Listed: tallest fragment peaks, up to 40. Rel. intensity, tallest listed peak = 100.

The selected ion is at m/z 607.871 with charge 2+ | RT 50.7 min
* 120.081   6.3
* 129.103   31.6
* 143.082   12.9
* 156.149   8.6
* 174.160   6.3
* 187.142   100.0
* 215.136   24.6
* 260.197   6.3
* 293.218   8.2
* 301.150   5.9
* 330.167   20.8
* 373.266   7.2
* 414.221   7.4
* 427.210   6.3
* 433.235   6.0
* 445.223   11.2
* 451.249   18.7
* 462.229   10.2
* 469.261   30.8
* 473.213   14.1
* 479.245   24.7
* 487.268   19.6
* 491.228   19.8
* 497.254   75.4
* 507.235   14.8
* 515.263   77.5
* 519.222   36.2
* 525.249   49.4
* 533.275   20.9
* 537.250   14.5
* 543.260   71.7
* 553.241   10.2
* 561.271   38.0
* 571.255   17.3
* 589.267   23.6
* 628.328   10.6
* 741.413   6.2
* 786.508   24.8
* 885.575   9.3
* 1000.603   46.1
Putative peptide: TLDVTQALILK
Confidence in the match: medium, 75%
Observed mass: 1213.727 Da
Fragment annotation:
129.103 → y1-H2O
187.142 → a2
215.136 → b2
260.197 → y2
301.150 → internal-TQA
330.167 → b3
786.508 → y7
885.575 → y8
1000.603 → y9

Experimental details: Enzyme: trypsin.